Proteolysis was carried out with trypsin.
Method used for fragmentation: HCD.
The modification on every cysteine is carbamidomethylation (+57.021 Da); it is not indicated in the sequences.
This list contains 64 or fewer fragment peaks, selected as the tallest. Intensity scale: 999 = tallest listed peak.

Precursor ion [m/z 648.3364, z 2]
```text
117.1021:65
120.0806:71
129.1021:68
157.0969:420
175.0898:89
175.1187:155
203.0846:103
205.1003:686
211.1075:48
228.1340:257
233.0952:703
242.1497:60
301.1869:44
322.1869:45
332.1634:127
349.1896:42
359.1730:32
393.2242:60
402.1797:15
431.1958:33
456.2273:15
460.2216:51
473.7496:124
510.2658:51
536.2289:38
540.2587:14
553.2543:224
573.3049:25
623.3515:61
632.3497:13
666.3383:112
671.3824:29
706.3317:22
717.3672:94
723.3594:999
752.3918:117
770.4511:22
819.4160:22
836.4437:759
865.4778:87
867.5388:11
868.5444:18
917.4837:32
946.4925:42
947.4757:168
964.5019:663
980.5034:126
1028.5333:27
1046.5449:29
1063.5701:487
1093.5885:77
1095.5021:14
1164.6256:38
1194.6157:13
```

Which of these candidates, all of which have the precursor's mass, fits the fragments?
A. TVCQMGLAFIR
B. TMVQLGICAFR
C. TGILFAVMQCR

The answer is B, TMVQLGICAFR.

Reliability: near certain, 99%
Peak labels: {"723.3594": "y6", "836.4437": "y7", "233.0952": "b2", "205.1003": "a2", "964.5019": "y8", "1063.5701": "y9", "228.1340": "internal-VQ", "553.2543": "y4", "947.4757": "y8-NH3", "175.1187": "y1", "332.1634": "b3", "666.3383": "y5", "120.0806": "Imm-F", "393.2242": "y3", "242.1497": "internal-QL", "460.2216": "b4", "322.1869": "y2", "536.2289": "y4-NH3", "359.1730": "internal-MVQ", "1046.5449": "y9-NH3", "573.3049": "b5", "706.3317": "y6-NH3", "819.4160": "y7-NH3", "402.1797": "internal-GICA", "1194.6157": "y10"}